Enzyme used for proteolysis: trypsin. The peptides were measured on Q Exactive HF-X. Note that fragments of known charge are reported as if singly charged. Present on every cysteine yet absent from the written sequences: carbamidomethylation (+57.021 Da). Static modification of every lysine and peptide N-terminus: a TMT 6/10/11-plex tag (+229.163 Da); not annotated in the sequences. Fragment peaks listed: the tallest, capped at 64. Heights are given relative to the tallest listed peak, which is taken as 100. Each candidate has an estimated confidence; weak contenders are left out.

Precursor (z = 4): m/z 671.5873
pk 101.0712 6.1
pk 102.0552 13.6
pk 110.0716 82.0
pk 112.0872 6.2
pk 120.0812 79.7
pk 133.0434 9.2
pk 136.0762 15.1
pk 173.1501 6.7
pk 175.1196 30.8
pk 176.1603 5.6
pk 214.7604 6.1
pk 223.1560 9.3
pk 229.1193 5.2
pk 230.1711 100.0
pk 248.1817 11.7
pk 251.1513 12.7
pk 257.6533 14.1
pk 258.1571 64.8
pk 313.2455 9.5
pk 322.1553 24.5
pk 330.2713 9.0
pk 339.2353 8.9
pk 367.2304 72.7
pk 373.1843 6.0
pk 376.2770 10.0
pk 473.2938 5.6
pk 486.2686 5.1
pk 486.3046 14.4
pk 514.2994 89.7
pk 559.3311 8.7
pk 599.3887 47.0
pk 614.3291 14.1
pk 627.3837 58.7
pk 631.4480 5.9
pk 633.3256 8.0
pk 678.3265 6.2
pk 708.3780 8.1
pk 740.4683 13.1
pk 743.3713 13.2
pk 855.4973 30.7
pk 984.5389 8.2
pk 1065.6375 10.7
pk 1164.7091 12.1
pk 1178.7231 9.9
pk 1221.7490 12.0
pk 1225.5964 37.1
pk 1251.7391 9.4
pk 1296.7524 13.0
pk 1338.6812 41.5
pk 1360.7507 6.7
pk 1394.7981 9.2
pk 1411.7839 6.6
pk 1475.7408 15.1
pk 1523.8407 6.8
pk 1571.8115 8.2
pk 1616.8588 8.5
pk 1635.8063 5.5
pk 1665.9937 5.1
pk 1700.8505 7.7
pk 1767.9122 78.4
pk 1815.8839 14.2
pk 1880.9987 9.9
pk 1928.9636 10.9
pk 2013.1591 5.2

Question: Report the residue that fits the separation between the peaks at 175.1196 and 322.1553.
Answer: Difference 147.0357, in line with methionine (M) with oxidation (residue mass 147.0354).

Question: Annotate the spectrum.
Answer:
* 175.1196 = y1 +R
* 322.1553 = y2 +M[+15.9949]
* 678.3265 = y5 +QLD
* 367.2304 = b1 +H
* 514.2994 = b2 +F
* 257.6533 = b2^2+
* 627.3837 = b3 +I
* 740.4683 = b4 +L
* 855.4973 = b5 +D
* 984.5389 = b6 +E
* 1616.8588 = b9 +CDK
* 258.1571 = y2-CH4SO
* 373.1843 = y3-CH4SO
* 486.2686 = y4-CH4SO
* 614.3291 = y5-CH4SO
* 743.3713 = y6-CH4SO
* 1360.7507 = y9-CH4SO
* 1635.8063 = y11-CH4SO
* 339.2353 = a1
* 486.3046 = a2
* 599.3887 = a3
* 229.1193 = int(LD)
* 473.2938 = int(DK)
* 633.3256 = int(CDK)
* 101.0712 = Q immonium
* 102.0552 = E immonium
* 110.0716 = H immonium
* 112.0872 = R-NH3 immonium
* 120.0812 = F immonium
* 133.0434 = C(cam) immonium
* 230.1711 = whole tag

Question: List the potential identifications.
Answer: {"HFILDECDKM[+15.9949]LEQLDM[+15.9949]R": "99%"}

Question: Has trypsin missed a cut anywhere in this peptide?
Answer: The missed-cleavage count is 1, with no cut after K9.

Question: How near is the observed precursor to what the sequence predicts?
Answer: Since the calculated m/z is 671.5878, the error works out to -0.8 ppm.

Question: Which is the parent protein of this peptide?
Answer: Spliceosome RNA helicase DDX39B (DDX39B, Q13838), residues 192 to 208.